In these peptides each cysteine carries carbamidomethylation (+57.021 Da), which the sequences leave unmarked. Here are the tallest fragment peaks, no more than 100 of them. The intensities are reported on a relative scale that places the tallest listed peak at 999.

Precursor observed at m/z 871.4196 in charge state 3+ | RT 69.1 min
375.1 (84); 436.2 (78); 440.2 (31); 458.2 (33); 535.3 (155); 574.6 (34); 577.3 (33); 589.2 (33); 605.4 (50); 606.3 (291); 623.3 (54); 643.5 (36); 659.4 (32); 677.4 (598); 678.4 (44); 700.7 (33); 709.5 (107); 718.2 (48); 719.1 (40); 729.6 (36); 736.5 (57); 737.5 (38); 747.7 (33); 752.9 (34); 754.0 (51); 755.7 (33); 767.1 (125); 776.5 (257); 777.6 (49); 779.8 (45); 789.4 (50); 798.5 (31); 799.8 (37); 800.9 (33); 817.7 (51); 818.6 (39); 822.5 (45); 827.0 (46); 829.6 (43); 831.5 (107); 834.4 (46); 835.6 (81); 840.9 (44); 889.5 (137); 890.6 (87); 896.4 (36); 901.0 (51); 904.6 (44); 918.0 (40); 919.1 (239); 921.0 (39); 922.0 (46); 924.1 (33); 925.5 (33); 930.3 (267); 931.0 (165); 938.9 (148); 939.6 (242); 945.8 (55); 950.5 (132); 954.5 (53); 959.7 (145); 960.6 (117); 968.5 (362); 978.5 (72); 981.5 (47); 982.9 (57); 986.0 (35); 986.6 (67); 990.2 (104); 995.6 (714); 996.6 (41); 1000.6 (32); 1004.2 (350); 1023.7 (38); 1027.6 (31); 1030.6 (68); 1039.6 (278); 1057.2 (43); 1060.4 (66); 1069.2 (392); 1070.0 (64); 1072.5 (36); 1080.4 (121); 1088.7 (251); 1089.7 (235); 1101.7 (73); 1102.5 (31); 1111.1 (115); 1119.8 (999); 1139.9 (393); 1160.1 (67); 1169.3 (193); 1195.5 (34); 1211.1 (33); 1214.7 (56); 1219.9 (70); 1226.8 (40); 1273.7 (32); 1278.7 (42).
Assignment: CN(deam)VTFLQSEDGSGKGAALVAAVTCR
Estimated probability: 95%
PTMs: deamidation on N2; Formula: C108H178N32O39S2; Theoretical neutral mass: 2611.2370 Da; Precursor mass error: -0.0 ppm; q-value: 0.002; Protein match: hexokinase (HK3, A0A8V0Y5M6); Protein positions: 1020-1044; Species: Gallus gallus
Annotation: 436.2 -> y3, 535.3 -> y4, 606.3 -> y5, 677.4 -> y6, 776.5 -> y7, 889.5 -> y8, 960.6 -> y9, 1088.7 -> y11, 1273.7 -> y13, 709.5 -> y15++, 767.1 -> y16++, 831.5 -> y17++, 938.9 -> y19++, 995.6 -> y20++, 1069.2 -> y21++, 1119.8 -> y22++, 1169.3 -> y23++, 375.1 -> b3, 623.3 -> b5, 1080.4 -> b9, 1195.5 -> b10, 919.1 -> b18++, 968.5 -> b19++, 1004.2 -> b20++, 1039.6 -> b21++, 1139.9 -> b23++, 659.4 -> y6-H2O, 959.7 -> b19-H2O++, 678.4 -> y6 13C, 777.6 -> y7 13C, 890.6 -> y8 13C

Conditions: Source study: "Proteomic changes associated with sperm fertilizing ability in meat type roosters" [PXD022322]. The specimen is from Gallus gallus. Sample details: material: spermatozoa. Protease used: trypsin. Measured on LTQ Orbitrap Velos. Expect fragment mass errors of up to 0.5 m/z.